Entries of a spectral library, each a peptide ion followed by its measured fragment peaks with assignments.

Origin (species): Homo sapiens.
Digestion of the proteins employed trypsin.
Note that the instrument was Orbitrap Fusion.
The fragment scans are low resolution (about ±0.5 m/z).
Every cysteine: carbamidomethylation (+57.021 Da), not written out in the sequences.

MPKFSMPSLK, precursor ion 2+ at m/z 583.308
```text
x=1037.64 y=90;
x=1036.62 y=180;
x=938.47 y=441 (y8 M+1);
x=937.49 y=969 (y8);
x=824.49 y=126;
x=823.42 y=331;
x=819.47 y=344;
x=818.47 y=609;
x=801.53 y=83;
x=753.73 y=90;
x=718.36 y=150;
x=717.44 y=295;
x=695.41 y=110;
x=694.38 y=375;
x=596.29 y=129;
x=595.37 y=530;
x=589.30 y=142;
x=588.37 y=374;
x=577.21 y=93;
x=574.26 y=159;
x=528.50 y=89;
x=502.39 y=91;
x=501.34 y=165;
x=494.23 y=163;
x=491.31 y=86;
x=472.24 y=81;
x=449.13 y=93;
x=448.21 y=92;
x=444.27 y=102 (y4);
x=397.24 y=114;
x=388.21 y=186;
x=365.25 y=291;
x=357.11 y=113 (b3);
x=347.11 y=169 (y3);
x=343.14 y=253;
x=326.12 y=93;
x=319.15 y=238;
x=290.18 y=102;
x=289.24 y=164;
x=272.13 y=100;
x=256.08 y=199;
x=244.07 y=205;
x=243.12 y=109 (y2-NH3);
x=232.14 y=126;
x=229.16 y=240 (b2);
x=228.21 y=81;
x=218.21 y=228;
x=216.19 y=86;
x=215.20 y=246;
x=214.12 y=203;
x=213.13 y=106;
x=204.12 y=215;
x=202.29 y=83;
x=201.16 y=999 (a2);
x=197.13 y=107;
x=186.05 y=90;
x=185.11 y=170;
x=183.21 y=111;
x=175.14 y=149;
x=159.06 y=171;
x=147.16 y=235 (y1);
x=133.10 y=149;
x=130.18 y=214;
x=129.17 y=455 (y1-H2O)
```
How sure: probable, 90%